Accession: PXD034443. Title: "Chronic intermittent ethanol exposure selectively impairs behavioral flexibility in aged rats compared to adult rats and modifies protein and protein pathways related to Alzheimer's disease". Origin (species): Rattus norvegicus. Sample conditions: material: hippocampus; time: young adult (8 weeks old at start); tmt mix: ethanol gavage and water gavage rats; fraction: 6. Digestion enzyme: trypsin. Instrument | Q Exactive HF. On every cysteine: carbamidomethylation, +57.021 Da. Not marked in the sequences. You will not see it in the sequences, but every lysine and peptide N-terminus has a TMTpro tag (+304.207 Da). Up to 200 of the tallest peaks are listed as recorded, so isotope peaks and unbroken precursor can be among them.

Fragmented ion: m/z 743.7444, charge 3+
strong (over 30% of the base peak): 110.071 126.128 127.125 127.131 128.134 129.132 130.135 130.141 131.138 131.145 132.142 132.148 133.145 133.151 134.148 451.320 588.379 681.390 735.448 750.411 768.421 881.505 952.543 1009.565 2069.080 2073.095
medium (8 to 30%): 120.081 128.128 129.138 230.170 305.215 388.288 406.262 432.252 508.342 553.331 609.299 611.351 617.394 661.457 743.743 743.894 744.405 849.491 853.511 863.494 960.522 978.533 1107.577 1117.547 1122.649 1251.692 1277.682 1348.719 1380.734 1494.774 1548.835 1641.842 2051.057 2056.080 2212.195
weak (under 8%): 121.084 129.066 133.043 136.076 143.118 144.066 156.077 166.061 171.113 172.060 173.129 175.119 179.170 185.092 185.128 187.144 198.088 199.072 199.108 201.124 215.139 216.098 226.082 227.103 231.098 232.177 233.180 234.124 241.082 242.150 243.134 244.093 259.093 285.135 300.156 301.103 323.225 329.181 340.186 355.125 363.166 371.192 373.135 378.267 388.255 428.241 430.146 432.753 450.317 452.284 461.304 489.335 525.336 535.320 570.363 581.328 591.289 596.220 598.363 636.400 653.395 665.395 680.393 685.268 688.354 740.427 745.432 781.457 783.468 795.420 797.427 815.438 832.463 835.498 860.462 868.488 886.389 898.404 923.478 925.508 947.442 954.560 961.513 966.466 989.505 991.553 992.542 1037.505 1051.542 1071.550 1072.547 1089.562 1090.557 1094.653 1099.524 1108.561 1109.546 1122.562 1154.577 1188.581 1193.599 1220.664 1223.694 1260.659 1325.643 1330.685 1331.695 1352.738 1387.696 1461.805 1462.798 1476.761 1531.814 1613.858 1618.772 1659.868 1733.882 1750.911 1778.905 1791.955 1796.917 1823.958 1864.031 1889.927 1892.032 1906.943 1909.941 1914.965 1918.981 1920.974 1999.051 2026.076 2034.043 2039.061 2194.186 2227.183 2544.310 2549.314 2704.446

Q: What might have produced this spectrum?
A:
* TFQSIAGLEENFHK | 99%

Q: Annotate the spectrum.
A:
588.379	y2
451.320	y1
768.421	b4
133.151	tag reporter
1009.565	b7
133.145	tag reporter
134.148	tag reporter
952.543	b6
128.134	tag reporter
127.125	tag reporter
750.411	b4-H2O
130.141	tag reporter
126.128	tag reporter
881.505	b5
130.135	tag reporter
132.148	tag reporter
131.138	tag reporter
127.131	tag reporter
131.145	tag reporter
129.132	tag reporter
132.142	tag reporter
681.390	b3
110.071	imm. H
735.448	y3
128.128	tag reporter
1277.682	y8
129.138	tag reporter
1122.649	b8
849.491	y4
1348.719	y9
978.533	y5
305.215	cleaved tag
120.081	imm. F
553.331	b2
406.262	b1
1251.692	b9
863.494	b5-H2O
1107.577	y6
743.743	precursor^3+
853.511	a5
1641.842	b12
1494.774	b11
1548.835	y11
960.522	y5-H2O
1380.734	b10
1260.659	y8-NH3
259.093	int EE
1089.562	y6-H2O
961.513	y5-NH3
740.427	a4
1090.557	y6-H2O isotope
832.463	y4-NH3
143.118	int GL-CO
171.113	int GL
1220.664	y7
1094.653	a8
1778.905	b13
241.082	int EE-H2O
242.150	int IAG
355.125	int EEN-H2O
244.093	int EN
285.135	int FH
129.066	int AG
653.395	a3
243.134	int LE
1461.805	y10
1823.958	y13
300.156	int GLE
371.192	int AGLE
525.336	a2
173.129	int SI-CO
535.320	b2-H2O
1659.868	y12-NH3
1750.911	a13
1613.858	a12
198.088	int QS-H2O
216.098	int QS
329.181	int QSI
215.139	int LE-CO
373.135	int EEN
1476.761	b11-H2O
991.553	b7-H2O
992.542	b7-NH3
378.267	a1
226.082	int EN-H2O
231.098	int EE-CO
201.124	int SI
363.166	int FQS
1223.694	a9
1462.798	y10 isotope
121.084	imm. F isotope
185.128	int IA
1352.738	a10
1531.814	y11-NH3

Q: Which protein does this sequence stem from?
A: Myc box-dependent-interacting protein 1 (Bin1, O08839), residues 241 to 254.

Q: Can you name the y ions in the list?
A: y1, y2, y3, y4, y5, y6, y7, y8, y9, y10, y11 and y13.